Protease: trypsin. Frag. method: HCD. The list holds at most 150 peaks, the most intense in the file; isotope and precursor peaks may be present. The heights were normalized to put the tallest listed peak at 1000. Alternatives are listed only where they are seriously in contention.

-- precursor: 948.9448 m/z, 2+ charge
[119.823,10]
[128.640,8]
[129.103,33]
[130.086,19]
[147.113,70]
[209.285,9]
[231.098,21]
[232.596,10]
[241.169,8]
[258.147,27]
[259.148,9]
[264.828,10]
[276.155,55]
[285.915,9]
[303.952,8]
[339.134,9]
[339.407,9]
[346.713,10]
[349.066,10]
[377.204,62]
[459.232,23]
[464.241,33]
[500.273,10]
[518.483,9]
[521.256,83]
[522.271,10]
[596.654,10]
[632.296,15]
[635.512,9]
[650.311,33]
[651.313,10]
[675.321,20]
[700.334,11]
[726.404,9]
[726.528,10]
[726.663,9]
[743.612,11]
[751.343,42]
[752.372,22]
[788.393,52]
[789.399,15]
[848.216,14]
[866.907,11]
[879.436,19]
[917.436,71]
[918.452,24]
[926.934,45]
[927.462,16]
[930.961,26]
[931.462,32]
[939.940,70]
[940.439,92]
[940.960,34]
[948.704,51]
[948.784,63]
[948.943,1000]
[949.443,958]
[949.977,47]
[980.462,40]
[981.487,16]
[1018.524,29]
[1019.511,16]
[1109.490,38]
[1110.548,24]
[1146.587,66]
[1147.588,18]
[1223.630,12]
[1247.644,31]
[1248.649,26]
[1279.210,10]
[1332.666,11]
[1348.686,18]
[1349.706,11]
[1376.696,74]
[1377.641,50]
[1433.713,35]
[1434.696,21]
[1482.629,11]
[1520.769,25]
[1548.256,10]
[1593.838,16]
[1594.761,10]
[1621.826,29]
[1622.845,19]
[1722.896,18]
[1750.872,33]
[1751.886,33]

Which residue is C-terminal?
It is lysine (K).

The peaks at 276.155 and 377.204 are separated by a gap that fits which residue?
With a residue mass of 101.048, threonine (T) matches the gap of 101.049.

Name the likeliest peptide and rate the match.
1. TSNRSEIETQTEGSTEK | very high, 99%

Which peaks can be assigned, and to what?
y1: 147.113
y2: 276.155
y3: 377.204
y4: 464.241
y5: 521.256
y6: 650.311
y7: 751.343
y9: 980.462
y10: 1109.490
y14: 1594.761
b4: 459.232
b6: 675.321
b7: 788.393
b8: 917.436
y1-H2O: 129.103
y1-NH3: 130.086
y2-H2O: 258.147
y6-H2O: 632.296
precursor-H2O^2+: 939.940
precursor-NH3^2+: 940.439
precursor^2+: 948.943
internal ET: 231.098
y2-H2O M+1: 259.148
y6 M+1: 651.313
b7 M+1: 789.399
precursor^2+ M+1: 949.443

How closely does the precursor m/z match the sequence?
We calculate m/z 948.9427, so the error is +2.2 ppm.

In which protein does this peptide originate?
Optineurin (OPTN, Q96CV9), residues 268 to 284.